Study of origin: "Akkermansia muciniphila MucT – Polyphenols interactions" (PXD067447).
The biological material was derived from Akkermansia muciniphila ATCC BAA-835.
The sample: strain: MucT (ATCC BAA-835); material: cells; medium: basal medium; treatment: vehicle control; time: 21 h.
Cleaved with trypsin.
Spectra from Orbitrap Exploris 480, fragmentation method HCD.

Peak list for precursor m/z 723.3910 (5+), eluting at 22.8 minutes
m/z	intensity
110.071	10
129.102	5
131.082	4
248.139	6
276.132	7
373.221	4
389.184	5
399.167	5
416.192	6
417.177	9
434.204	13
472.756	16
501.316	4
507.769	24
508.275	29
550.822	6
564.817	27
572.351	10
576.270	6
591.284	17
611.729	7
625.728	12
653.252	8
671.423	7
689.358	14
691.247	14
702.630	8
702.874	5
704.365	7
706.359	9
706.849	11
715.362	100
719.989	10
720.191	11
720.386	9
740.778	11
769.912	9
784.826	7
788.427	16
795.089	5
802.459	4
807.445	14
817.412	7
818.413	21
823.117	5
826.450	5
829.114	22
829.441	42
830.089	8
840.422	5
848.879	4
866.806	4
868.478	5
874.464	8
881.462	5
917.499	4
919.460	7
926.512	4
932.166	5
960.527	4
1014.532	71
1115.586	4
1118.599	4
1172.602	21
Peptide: TREVLAHHAIPAGANLTVKDGETISAGTMVAKTPR
Estimated confidence: fairly high
Other contenders: none close
Modified residues: none
Elemental formula: C155H262N48O49S
Mass error: -0.5 ppm
Bond coverage: 15 of 34
Protein's organism: Akkermansia muciniphila
Measured neutral mass: 3611.919 Da
Peak labels:
110.071,Imm-H
373.221,y3+
389.184,int. GTMV
472.756,b8++
501.316,y4+
507.769,y10-NH3++
508.275,b9++
564.817,b10++
572.351,y5+
671.423,y6+
719.989,precursor-NH3^5
720.191,precursor-NH3^5 isotope
720.386,precursor-NH3^5 2nd isotope
769.912,b15++
802.459,y7+
807.445,b7+
817.412,y16++
826.450,b16++
829.114,y25+++
829.441,y25+++ isotope
866.806,y26+++
881.462,y17++
917.499,b18-H2O++
926.512,b18++
960.527,y9+
1014.532,b30+++
1118.599,y11+
Likely co-fragmented peptide: QFGTPVNISGQGSR, 2+, precursor 724.37. Ions: b2+ 276.132, b4+ 434.204, y6+ 591.284, y7+ 704.365, y8+ 818.413, y11+ 1115.586, y12+ 1172.602